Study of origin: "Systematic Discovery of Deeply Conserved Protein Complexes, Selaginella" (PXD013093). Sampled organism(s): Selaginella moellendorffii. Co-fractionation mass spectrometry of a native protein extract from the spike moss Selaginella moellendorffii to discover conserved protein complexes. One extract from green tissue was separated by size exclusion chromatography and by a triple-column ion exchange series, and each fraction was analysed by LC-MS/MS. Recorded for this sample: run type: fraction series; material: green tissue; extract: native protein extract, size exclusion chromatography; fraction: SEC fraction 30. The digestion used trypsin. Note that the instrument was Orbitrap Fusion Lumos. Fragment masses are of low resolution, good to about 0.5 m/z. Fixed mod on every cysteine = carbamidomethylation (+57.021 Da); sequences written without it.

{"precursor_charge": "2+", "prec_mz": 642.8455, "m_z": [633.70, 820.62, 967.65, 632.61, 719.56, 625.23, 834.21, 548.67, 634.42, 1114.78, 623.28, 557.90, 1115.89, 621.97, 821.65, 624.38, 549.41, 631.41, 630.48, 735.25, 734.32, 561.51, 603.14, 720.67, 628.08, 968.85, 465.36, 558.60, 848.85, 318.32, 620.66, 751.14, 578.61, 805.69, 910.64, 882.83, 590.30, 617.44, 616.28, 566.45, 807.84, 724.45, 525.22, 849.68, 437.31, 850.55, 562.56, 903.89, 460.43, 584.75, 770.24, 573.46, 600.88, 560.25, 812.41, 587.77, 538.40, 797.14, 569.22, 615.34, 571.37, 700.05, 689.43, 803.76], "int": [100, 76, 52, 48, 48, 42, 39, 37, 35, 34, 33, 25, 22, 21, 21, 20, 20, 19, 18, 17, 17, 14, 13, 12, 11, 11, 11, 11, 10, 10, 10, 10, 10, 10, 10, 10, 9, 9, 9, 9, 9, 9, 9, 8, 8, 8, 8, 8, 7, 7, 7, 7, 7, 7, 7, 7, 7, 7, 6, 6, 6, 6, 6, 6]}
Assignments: 460.43: y4; 561.51: y5; 632.61: y6; 719.56: y7; 820.62: y8; 967.65: y9; 1114.78: y10; 557.90: y10++; 318.32: b3; 465.36: b4; 566.45: b5; 724.45: b7; 538.40: a5; 633.70: precursor-H2O++; 720.67: y7 isotope; 821.65: y8 isotope; 1115.89: y10 isotope
Match: VAFFTSATALEK
Posterior probability: 99%
Mods: none
Theoretical neutral mass: 1283.6762 Da
Matched intensity: 45%
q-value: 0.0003
Measured neutral mass: 1283.676 Da
Order not fixed by the main ion series: V1-A2, A9-K12